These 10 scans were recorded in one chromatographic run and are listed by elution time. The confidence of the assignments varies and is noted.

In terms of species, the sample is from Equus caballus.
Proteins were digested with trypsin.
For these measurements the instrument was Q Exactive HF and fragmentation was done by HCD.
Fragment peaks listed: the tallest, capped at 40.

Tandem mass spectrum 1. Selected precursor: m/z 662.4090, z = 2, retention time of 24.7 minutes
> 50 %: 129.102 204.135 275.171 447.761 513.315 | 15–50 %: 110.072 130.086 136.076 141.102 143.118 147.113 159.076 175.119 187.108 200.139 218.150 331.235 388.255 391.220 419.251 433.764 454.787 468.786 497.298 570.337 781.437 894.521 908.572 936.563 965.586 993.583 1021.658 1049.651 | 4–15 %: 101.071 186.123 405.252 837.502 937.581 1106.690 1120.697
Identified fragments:
mz,ion
129.102,y1-H2O
130.086,y1-NH3
143.118,a1
147.113,y1
200.139,y2-H2O
218.150,y2
331.235,y3
391.220,b6++
447.761,b7++
497.298,b8++
570.337,b4
781.437,b6
894.521,b7
965.586,a8
993.583,b8
Peptide candidates:
#1 (cam)-LRKDPNIVIAK | less likely
#2 LRKD(cam)PNIVIAK | less likely
#3 LRK(cam)DPNIVIAK | less likely

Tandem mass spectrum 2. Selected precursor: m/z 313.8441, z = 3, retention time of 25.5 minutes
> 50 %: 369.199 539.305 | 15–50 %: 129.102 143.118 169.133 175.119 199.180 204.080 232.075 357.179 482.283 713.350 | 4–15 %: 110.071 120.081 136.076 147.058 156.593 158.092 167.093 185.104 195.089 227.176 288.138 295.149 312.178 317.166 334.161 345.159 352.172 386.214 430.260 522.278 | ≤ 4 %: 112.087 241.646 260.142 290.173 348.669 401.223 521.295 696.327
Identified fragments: -
Peptide candidates: unassigned

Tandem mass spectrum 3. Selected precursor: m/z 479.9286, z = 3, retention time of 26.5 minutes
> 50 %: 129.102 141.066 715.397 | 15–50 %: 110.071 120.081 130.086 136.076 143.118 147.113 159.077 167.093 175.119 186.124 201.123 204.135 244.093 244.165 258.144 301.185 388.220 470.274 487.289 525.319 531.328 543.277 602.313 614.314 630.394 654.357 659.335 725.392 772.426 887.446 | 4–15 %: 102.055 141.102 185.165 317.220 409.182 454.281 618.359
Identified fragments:
mz,ion
102.055,imm(E)
110.071,imm(H)
129.102,y1-H2O
130.086,y1-NH3
141.102,b2-H2O++
147.113,y1
186.124,b1
204.135,y2
317.220,y3
409.182,int AEAH
454.281,y4
525.319,y5
543.277,b4
614.314,b5
654.357,y6
725.392,y7
Peptide candidates:
#1 (cam)-KLDEAVAEAHLGK | about even
#2 KLDE(cam)AVAEAHLGK | less likely
#3 KLD(cam)EAVAEAHLGK | less likely
#4 K(cam)LDEAVAEAHLGK | less likely

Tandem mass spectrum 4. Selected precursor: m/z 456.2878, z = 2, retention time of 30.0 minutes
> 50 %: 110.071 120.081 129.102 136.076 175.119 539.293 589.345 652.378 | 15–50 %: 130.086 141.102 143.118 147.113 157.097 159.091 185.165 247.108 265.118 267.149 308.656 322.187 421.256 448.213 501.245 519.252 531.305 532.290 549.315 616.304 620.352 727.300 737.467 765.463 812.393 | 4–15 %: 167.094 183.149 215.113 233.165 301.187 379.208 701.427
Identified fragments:
mz,ion
129.102,y1-H2O
130.086,y1-NH3
147.113,y1
539.293,b4
652.378,b5
737.467,y6-H2O
765.463,b6
Peptide candidates:
#1 RLPD(cam)LIK | less likely
#2 (cam)-RLPDLIK | less likely

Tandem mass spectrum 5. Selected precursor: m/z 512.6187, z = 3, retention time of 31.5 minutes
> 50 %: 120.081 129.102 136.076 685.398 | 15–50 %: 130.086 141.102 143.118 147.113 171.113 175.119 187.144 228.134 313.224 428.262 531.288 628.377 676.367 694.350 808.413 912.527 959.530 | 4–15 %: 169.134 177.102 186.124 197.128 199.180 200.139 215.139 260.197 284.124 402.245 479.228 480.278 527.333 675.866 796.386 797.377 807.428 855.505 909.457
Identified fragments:
mz,ion
129.102,y1-H2O
130.086,y1-NH3
136.076,imm(Y)
147.113,y1
186.124,b1
260.197,y2
675.866,y11++
676.367,y11++ iso1
Peptide candidates:
#1 (cam)-KTEREDLIAYLK | less likely
#2 K(cam)TEREDLIAYLK | less likely

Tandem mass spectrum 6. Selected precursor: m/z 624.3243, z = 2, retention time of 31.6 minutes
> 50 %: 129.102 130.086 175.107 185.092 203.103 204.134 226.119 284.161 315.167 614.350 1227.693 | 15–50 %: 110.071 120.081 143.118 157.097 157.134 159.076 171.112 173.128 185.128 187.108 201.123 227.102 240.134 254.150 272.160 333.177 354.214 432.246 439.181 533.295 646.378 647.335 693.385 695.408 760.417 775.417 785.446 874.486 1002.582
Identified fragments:
mz,ion
129.102,y1-H2O
130.086,y1-NH3
187.108,b2
204.134,y2
315.167,y3-H2O
333.177,y3
533.295,y5
Peptide candidates:
#1 VSVSPADGVTEGK selected as M+2 | more likely than not

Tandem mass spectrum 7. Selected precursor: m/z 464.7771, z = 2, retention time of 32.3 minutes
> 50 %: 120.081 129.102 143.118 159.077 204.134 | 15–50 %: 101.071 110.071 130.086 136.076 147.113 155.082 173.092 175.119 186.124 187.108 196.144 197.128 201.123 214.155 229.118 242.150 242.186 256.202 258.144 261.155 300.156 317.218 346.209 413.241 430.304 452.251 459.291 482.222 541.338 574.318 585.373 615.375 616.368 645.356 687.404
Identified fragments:
mz,ion
129.102,y1-H2O
130.086,y1-NH3
143.118,a1
147.113,y1
256.202,a2
261.155,y2
645.356,y6
Peptide candidates:
#1 (cam)-IIGVDINK | about even
#2 QLIALENK | less likely

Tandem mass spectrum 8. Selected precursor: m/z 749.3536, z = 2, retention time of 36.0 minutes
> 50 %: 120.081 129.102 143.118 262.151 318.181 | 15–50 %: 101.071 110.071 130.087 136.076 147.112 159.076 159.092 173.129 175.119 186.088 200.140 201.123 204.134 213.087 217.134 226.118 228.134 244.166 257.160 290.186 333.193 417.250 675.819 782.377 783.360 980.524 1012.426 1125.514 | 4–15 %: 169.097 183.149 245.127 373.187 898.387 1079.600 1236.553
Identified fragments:
mz,ion
101.071,imm(Q)
120.081,imm(F)
175.119,y1
217.134,a2
245.127,b2
262.151,y2
373.187,b3
675.819,y12++
783.360,y7
898.387,y8
1012.426,y9
1125.514,y10
1236.553,b11
Peptide candidates:
#1 FPQLNDTSFAN(deam)SR | highly likely
Elemental formula: C65H96N18O23
Calculated mass: 1496.6896 Da
Intensity explained: 37%

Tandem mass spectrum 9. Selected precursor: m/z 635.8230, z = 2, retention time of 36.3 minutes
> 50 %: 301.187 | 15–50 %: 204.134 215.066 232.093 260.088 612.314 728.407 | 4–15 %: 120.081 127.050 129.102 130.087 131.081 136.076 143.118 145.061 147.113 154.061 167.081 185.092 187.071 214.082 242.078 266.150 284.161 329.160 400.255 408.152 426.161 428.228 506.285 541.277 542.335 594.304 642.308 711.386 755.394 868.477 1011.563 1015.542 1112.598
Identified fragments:
mz,ion
129.102,y1-H2O
130.087,y1-NH3
145.061,a1
147.113,y1
167.081,int SP-H2O
185.092,int SP
204.134,y2
232.093,a2
242.078,b2-H2O
260.088,b2
284.161,y3-NH3
301.187,y3
329.160,int WAA
400.255,y4
426.161,b4-H2O
428.228,int VWAA
506.285,y10++
541.277,int PSVWA
542.335,y6
612.314,int PSVWAA
711.386,y7-NH3
728.407,y7
1011.563,y10
Peptide candidates:
#1 (cam)-DSPSVWAAVPGK | about even
#2 D(cam)SPSVWAAVPGK | less likely

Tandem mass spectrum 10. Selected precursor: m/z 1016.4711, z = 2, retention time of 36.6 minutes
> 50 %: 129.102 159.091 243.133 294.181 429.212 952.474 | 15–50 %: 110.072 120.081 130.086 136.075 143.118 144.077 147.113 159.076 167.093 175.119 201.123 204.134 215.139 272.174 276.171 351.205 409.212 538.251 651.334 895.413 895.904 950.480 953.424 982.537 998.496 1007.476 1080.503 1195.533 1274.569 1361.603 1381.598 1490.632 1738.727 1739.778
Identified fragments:
mz,ion
110.072,imm(H)
120.081,imm(F)
129.102,y1-H2O
130.086,y1-NH3
147.113,y1
159.091,imm(W)
215.139,a2
243.133,b2
276.171,y2-H2O
294.181,y2
409.212,y3
429.212,b3
538.251,y4
651.334,y5
895.413,y14++
1007.476,p-H2O++
1080.503,b8
1195.533,b9
1274.569,y10
1361.603,y11
1381.598,b11
1490.632,y12
1738.727,b14
Peptide candidates:
#1 IEWLESH(cam)QDADIEDFK | more likely than not